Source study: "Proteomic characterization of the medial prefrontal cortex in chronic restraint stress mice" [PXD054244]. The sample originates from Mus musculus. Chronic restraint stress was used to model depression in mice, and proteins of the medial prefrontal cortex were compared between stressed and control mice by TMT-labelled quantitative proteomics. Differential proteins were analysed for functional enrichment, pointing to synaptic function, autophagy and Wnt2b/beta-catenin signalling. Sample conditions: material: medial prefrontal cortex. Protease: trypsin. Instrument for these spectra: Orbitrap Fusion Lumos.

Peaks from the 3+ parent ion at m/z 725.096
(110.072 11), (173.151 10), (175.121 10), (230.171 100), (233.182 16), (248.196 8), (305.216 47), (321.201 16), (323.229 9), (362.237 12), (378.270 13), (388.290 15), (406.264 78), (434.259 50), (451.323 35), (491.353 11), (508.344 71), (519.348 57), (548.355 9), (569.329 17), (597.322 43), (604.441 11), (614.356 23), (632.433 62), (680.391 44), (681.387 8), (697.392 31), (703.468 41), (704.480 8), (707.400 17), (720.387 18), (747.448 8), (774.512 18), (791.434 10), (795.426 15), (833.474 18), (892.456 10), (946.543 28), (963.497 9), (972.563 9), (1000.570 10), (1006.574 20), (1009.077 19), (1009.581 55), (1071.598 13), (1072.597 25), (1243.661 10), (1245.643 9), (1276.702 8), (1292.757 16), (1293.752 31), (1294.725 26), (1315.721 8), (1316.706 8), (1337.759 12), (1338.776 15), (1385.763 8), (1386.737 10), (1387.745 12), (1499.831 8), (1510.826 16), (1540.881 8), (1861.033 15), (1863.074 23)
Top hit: [TMTpro]-TLLAAGDK[TMTpro]DGDGK[TMTpro] - 99%
Backbone bonds with an ion: 9 of 12; Protein's organism: Mus musculus; Precursor neutral mass: 2172.266 Da
Annotation: cleaved tag 305.216, a1 378.270, b1 406.264, y1 451.323, a2 491.353, y2 508.344, b2 519.348, a3 604.441, b3 632.433, y4 680.391, b4 703.468, int. GDK[TMTpro]D 720.387, b9^2 747.448, b5 774.512, y5 795.426, b11^2 833.474